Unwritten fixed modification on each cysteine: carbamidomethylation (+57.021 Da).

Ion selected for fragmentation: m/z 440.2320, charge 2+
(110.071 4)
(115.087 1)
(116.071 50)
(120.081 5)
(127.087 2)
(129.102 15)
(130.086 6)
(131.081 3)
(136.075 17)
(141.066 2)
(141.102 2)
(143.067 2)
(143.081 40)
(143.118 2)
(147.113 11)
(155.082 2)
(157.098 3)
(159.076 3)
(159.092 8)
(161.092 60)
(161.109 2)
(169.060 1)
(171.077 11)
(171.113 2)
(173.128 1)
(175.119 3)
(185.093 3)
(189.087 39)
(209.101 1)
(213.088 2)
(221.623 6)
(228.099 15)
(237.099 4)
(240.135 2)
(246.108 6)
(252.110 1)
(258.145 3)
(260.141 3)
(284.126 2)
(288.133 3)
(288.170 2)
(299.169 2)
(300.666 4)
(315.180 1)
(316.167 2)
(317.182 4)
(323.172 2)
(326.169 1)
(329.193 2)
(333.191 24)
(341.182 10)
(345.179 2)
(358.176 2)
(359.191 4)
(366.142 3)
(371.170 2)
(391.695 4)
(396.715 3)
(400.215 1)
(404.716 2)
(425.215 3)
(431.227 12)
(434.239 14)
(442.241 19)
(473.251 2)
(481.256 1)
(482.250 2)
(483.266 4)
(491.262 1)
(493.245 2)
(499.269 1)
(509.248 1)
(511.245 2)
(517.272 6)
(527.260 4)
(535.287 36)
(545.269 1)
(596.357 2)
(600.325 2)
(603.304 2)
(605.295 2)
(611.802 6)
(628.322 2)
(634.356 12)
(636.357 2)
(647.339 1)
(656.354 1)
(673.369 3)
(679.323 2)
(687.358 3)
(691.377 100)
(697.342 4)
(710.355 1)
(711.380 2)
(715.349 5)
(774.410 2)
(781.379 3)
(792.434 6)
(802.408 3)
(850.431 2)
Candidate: STGVTTWK (0.99)
Elemental formula: C39H62N10O13; Monoisotopic mass: 878.4498 Da; Mass error: -0.4 ppm; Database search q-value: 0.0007; Organism: Rattus norvegicus; Precursor neutral mass: 878.449 Da; Cleavage: one end was not made by the enzyme; Order not shown by the fragments: none
What each peak is: y6 (691.377) | a2 (161.092) | b2 (189.087) | y4 (535.287) | y2 (333.191) | y1-H2O (129.102) | b3-H2O (228.099) | y3 (434.239) | y5 (634.356) | precursor-H2O++ (431.227) | y1 (147.113) | b2-H2O (171.077) | imm(W) (159.092) | b3 (246.108) | y1-NH3 (130.086) | y4-H2O (517.272) | internal-TGVT (359.191) | a4 (317.182) | internal-TG (159.076) | y7++ (396.715) | y6-H2O (673.369) | internal-GV (157.098) | internal-TG-CO (131.081) | internal-TW-CO (260.141) | internal-TW (288.133) | internal-TGV (258.145) | y2-NH3 (316.167) | b4 (345.179) | internal-TG-H2O (141.066) | internal-TGV-H2O (240.135) | y7-H2O (774.410) | y2-H2O (315.180)

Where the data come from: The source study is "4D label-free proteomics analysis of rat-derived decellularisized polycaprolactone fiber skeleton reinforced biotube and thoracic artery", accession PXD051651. Species: Rattus norvegicus. The study profiles the proteins in two decellularized rat-derived scaffolds to judge their capacity to induce vascular regeneration as vascular grafts. It compares a decellularized polycaprolactone fiber skeleton reinforced biotube with decellularized thoracic artery using label-free proteomics. Recorded for this sample: material: decellularized polycaprolactone fiber reinforced biotube. Protein digestion was performed with trypsin. Instrument: Orbitrap Fusion, HCD.